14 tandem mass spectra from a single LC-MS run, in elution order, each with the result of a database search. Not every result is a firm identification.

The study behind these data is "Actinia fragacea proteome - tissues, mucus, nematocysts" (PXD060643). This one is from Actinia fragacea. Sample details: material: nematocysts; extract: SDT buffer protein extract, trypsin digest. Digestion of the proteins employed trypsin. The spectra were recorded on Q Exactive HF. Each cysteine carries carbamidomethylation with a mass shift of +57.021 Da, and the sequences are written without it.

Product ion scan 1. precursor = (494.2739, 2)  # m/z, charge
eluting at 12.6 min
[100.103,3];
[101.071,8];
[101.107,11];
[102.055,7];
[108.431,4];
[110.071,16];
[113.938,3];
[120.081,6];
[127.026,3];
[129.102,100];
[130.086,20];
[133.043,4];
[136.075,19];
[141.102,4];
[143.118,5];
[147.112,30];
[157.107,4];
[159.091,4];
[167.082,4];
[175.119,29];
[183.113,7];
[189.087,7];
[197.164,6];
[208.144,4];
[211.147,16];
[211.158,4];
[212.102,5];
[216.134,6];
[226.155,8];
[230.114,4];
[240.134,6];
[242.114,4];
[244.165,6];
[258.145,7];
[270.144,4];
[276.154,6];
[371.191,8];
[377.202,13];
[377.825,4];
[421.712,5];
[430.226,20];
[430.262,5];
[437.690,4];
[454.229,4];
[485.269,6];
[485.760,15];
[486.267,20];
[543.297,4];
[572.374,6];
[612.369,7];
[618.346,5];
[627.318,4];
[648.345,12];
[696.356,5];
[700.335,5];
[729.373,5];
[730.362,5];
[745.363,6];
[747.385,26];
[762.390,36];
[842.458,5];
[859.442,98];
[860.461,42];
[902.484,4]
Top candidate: KPNSCLIR (very likely, 85%) or something unlisted (long shot, 15%)
Mods: only the fixed ones
Identified fragments: y_7 at 859.442, y_6 at 762.390, y_1 at 175.119, y_7++ at 430.226, parent-NH3++ at 485.760, y_5 at 648.345, a_1 at 101.107, b_2 at 226.155, parent-H2O++ at 485.269, y_6-NH3 at 745.363, y_7-NH3++ at 421.712, b_6 at 700.335, immonium C(cam) at 133.043, b_2-H2O at 208.144, y_1-H2O at 157.107

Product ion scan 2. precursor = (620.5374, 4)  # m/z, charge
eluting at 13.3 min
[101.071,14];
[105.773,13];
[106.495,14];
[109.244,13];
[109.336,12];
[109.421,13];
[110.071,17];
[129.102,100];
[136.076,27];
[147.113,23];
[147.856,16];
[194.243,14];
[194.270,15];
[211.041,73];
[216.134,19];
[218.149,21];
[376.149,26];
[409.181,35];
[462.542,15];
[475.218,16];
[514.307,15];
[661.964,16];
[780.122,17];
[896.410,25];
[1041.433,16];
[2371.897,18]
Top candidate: none found

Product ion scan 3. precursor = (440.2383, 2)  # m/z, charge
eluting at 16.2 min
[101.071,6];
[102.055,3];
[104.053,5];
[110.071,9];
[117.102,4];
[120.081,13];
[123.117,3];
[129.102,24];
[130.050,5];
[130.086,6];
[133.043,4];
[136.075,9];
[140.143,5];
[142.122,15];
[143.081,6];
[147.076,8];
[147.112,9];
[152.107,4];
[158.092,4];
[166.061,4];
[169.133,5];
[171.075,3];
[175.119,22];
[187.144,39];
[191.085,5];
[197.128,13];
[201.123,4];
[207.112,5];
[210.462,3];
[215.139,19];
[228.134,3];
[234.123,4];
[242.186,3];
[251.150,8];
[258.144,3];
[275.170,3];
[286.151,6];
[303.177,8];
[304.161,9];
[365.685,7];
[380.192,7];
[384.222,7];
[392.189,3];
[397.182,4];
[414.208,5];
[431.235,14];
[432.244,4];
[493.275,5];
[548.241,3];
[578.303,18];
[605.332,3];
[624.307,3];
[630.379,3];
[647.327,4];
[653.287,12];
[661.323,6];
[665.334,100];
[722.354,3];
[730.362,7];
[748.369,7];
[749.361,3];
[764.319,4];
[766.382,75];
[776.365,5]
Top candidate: ITSFQQR (near certain, 98%)
Mods: none
Identified fragments: y_5 at 665.334, y_6 at 766.382, a_2 at 187.144, y_1 at 175.119, b_2 at 215.139, y_4 at 578.303, y_3 at 431.235, immonium F at 120.081, b_2-H2O at 197.128, y_2 at 303.177, y_6-H2O at 748.369, immonium Q at 101.071, y_2-NH3 at 286.151, y_3-NH3 at 414.208, y_5-H2O at 647.327, y_1-NH3 at 158.092, y_6-NH3 at 749.361

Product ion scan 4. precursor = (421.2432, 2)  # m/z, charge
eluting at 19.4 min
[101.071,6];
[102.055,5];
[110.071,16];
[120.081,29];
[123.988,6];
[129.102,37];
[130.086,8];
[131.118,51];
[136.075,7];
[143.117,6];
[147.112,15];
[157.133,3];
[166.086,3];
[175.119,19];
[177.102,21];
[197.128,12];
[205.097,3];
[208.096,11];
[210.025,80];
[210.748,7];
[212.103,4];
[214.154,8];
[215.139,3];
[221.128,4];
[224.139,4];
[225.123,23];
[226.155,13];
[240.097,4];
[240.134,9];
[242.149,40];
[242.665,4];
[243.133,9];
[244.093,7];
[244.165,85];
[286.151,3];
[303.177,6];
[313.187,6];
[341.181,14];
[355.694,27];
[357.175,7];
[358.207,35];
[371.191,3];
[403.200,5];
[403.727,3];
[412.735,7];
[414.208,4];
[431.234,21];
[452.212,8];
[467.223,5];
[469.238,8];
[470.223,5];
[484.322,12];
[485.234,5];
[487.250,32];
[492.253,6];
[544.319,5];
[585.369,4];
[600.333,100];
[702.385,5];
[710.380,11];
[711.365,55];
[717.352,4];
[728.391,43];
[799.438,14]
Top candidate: IQIENPK (near certain, 99%)
Mods: none
Identified fragments: y_5 at 600.333, y_2 at 244.165, y_6-NH3 at 711.365, y_6 at 728.391, b_2 at 242.149, y_1-H2O at 129.102, y_3 at 358.207, y_4 at 487.250, y_6-H2O++ at 355.694, b_2-NH3 at 225.123, y_1 at 147.112, y_3-NH3 at 341.181, y_2-H2O at 226.155, y_6-H2O at 710.380, IE internal at 243.133, a_2 at 214.154, y_4-H2O at 469.238, y_1-NH3 at 130.086, EN internal at 244.093, IEN internal at 357.175, immonium Q at 101.071, QIEN internal at 485.234, immonium E at 102.055, y_4-NH3 at 470.223, b_2-H2O at 224.139, NP internal at 212.103, IE-CO internal at 215.139, QIE internal at 371.191

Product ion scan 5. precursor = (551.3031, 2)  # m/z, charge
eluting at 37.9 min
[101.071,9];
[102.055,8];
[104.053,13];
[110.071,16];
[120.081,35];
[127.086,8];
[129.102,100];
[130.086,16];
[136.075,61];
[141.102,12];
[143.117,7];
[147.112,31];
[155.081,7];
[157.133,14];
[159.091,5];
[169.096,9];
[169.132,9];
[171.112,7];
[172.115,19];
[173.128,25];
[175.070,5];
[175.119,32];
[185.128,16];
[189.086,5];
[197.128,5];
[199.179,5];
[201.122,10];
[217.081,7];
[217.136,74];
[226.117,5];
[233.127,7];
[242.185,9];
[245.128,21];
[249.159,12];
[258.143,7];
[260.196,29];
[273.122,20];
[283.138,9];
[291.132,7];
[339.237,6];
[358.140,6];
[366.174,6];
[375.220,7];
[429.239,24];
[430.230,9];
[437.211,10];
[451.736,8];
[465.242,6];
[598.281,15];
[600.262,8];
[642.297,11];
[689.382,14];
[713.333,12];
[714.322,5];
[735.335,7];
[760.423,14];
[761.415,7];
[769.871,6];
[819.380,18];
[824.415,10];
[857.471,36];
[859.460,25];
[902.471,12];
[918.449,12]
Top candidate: MIPANTVDLK (very likely, 90%)
Mods: none
Identified fragments: y_1-H2O at 129.102, a_2 at 217.136, y_8 at 857.471, y_1 at 147.112, y_2 at 260.196, y_8++ at 429.239, b_2 at 245.128, y_1-NH3 at 130.086, PANTVD internal at 598.281, y_6 at 689.382, y_7 at 760.423, immonium M at 104.053, y_2-H2O at 242.185, PAN internal at 283.138, y_3 at 375.220

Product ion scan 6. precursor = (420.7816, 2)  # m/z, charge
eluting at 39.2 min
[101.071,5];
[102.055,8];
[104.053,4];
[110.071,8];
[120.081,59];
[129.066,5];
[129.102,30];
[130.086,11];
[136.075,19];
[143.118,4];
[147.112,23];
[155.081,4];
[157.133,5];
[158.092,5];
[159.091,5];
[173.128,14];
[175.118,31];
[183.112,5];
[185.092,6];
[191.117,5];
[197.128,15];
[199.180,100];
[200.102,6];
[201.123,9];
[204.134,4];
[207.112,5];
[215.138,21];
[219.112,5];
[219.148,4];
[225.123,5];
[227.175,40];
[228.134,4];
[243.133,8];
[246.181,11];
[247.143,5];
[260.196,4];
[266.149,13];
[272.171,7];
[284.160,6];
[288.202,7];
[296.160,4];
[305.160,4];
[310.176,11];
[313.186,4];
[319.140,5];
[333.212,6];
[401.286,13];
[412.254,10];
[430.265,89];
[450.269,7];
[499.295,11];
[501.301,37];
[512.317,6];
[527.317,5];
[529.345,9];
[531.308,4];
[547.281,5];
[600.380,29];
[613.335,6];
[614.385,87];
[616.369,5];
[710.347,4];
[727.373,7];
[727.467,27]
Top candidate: ILLAPSVK (near certain, 99%)
Mods: none
Identified fragments: a_2 at 199.180, y_4 at 430.265, y_6 at 614.385, b_2 at 227.175, y_5 at 501.301, y_1-H2O at 129.102, y_7 at 727.467, y_1 at 147.112, PSV-H2O internal at 266.149, y_1-NH3 at 130.086, y_2 at 246.181, y_4-H2O at 412.254, PS internal at 185.092, y_3 at 333.212, PSV internal at 284.160

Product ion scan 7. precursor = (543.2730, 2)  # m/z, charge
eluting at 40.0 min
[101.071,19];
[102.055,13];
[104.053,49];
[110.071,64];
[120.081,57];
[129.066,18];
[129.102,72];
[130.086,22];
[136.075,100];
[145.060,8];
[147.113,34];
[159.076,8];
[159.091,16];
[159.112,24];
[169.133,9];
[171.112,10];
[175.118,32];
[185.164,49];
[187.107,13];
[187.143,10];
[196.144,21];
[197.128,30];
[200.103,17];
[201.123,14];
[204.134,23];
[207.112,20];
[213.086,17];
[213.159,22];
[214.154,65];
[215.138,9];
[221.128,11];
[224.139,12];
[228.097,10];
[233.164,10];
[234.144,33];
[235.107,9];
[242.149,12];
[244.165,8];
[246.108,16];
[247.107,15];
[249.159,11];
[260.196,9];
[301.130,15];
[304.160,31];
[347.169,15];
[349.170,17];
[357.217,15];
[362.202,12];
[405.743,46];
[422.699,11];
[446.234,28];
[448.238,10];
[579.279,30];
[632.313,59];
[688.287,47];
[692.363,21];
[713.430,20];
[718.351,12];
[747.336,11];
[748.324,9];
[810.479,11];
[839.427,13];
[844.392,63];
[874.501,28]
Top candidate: QIPDWPSSR (very likely, 90%)
Mods: none
Identified fragments: a_2 at 214.154, y_7 at 844.392, y_5 at 632.313, y_1 at 175.118, y_4 at 446.234, a_1 at 101.071, immonium W at 159.091, b_2 at 242.149, b_2-H2O at 224.139, y_7++ at 422.699, y_6 at 747.336

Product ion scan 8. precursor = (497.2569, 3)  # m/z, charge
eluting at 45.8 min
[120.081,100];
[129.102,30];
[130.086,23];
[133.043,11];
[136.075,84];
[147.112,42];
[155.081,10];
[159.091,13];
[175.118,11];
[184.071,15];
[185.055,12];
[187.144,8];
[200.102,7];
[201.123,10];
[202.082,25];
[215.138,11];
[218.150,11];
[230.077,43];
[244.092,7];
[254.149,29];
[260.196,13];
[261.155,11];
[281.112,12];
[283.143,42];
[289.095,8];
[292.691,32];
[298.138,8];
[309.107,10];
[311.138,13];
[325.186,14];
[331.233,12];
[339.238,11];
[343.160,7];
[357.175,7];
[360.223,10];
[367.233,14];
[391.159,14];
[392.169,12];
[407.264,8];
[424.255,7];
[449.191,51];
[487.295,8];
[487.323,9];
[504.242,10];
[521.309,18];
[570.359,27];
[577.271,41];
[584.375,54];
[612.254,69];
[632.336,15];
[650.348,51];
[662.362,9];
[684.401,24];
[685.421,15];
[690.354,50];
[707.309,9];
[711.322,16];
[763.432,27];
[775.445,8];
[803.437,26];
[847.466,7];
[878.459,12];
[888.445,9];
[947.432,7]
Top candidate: no peptide assigned

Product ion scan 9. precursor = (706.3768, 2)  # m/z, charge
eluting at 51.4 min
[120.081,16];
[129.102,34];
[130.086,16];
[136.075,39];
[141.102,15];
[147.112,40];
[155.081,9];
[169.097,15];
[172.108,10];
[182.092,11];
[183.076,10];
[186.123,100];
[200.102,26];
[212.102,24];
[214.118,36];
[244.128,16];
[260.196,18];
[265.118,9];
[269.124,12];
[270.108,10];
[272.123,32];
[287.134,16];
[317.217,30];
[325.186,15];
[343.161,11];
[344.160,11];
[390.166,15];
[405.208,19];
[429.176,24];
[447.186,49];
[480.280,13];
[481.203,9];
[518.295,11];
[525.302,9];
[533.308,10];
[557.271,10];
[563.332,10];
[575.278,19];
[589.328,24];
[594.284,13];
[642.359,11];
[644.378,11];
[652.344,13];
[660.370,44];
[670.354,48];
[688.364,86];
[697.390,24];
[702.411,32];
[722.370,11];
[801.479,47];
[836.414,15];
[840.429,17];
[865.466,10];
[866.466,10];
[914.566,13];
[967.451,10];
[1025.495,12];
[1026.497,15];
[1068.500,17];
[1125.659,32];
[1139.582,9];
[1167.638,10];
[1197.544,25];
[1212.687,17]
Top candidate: none found
Seems to contain ions of: NVETMNFADIEK/2 at m/z 705.83, with y_1 at 147.112, b_2 at 214.118, b_3 at 343.161, y_6 at 722.370, y_7 at 836.414, y_8 at 967.451, y_9 at 1068.500, y_10 at 1197.544

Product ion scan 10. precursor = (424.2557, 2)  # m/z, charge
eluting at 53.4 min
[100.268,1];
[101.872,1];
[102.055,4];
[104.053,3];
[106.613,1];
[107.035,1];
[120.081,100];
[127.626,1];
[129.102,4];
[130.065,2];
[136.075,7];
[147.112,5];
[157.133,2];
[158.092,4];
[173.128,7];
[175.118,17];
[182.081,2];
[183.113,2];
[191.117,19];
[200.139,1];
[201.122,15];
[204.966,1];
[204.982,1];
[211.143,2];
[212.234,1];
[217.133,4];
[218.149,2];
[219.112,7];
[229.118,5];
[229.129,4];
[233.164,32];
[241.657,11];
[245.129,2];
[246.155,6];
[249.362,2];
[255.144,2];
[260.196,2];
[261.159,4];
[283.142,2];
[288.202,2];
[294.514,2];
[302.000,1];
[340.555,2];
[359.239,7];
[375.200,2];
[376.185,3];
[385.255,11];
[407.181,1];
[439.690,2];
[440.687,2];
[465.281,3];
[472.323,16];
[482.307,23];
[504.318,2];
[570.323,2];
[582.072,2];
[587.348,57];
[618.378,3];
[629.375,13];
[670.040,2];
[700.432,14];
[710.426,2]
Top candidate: FLDILAR (very likely, 95%)
Mods: none
Identified fragments: immonium F at 120.081, y_5 at 587.348, a_2 at 233.164, y_1 at 175.118, y_4 at 472.323, LD-CO internal at 201.122, y_6 at 700.432, y_3 at 359.239, y_2 at 246.155, LD internal at 229.118, b_2 at 261.159, y_1-NH3 at 158.092, y_2-NH3 at 229.129, b_3 at 376.185, y_5-NH3 at 570.323

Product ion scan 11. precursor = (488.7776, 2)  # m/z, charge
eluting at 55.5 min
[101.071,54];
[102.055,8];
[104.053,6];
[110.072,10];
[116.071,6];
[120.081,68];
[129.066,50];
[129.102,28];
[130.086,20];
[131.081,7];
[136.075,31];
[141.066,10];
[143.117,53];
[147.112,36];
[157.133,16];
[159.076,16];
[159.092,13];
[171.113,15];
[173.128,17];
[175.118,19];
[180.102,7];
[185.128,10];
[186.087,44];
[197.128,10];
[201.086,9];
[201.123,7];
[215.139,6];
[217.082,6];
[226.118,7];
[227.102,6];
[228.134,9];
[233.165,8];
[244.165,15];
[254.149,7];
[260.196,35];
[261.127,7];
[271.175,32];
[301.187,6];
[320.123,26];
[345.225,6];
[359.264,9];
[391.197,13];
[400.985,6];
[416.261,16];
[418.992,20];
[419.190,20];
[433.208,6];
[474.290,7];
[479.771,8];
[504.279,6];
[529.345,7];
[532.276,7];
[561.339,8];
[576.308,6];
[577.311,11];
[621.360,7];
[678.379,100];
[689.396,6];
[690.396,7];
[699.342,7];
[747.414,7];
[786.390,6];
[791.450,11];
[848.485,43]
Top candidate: no reliable match

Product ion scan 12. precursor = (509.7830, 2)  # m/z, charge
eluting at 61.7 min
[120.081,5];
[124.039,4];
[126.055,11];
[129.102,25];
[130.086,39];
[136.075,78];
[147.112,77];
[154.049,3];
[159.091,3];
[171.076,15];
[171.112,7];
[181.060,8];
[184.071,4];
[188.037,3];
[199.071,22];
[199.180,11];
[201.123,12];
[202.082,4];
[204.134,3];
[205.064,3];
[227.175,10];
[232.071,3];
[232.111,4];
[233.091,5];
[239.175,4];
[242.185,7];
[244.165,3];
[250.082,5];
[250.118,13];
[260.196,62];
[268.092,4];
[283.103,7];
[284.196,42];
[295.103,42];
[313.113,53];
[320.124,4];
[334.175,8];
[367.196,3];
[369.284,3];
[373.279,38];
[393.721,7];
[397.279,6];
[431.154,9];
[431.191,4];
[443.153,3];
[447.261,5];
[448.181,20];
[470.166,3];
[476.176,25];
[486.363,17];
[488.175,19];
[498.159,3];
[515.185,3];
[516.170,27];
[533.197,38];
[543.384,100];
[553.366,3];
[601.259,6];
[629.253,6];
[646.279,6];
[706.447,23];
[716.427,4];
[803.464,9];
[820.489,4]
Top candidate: TECAALLLK (toss-up, 45%) or something unlisted (toss-up, 55%)
Identified fragments: y_1 at 147.112, y_2 at 260.196, y_1-NH3 at 130.086, y_3 at 373.279, b_5 at 533.197, y_1-H2O at 129.102, y_4 at 486.363, y_2-H2O at 242.185, b_6 at 646.279, b_5-H2O at 515.185

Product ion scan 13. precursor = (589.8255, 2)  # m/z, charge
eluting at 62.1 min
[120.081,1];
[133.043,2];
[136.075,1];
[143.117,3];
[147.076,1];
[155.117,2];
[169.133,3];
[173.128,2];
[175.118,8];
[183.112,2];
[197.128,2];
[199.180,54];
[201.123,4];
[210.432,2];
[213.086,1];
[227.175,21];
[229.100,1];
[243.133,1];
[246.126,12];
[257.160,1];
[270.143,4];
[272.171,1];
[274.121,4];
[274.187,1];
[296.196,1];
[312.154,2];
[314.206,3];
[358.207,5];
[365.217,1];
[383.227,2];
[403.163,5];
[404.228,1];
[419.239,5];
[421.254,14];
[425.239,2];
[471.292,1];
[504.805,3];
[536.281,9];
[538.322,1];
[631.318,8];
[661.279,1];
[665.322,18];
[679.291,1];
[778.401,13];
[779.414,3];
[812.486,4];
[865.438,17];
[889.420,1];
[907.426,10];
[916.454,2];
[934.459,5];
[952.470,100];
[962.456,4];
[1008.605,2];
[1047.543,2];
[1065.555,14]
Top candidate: none found

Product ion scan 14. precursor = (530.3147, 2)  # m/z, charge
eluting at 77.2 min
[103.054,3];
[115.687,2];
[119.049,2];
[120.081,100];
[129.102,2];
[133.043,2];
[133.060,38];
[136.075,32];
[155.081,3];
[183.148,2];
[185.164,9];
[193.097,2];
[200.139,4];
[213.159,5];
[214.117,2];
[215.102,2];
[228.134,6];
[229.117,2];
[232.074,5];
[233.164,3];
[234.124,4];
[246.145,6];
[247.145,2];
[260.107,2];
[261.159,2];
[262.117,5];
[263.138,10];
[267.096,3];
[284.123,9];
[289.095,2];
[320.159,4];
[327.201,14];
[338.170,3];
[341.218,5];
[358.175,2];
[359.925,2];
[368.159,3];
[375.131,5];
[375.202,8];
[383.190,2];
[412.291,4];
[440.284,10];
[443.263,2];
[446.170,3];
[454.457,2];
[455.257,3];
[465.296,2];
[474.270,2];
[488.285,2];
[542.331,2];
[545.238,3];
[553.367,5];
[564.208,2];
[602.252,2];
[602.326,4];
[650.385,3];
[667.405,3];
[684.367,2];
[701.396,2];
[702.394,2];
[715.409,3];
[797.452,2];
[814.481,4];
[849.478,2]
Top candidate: LVNLINFLN (very likely, 95%)
Mods: none
Identified fragments: immonium F at 120.081, y_1 at 133.060, b_3 at 327.201, b_4 at 440.284, a_2 at 185.164, y_3-H2O at 375.202, y_2 at 246.145, y_2-H2O at 228.134, NF internal at 262.117, NLI internal at 341.218, b_2 at 213.159, b_5 at 553.367, b_7 at 814.481, a_4 at 412.291, NF-CO internal at 234.124, FL-CO internal at 233.164, b_6 at 667.405, b_6-NH3 at 650.385, NLIN internal at 455.257, y_2-NH3 at 229.117, FL internal at 261.159, LINF internal at 488.285, b_7-NH3 at 797.452, VN internal at 214.117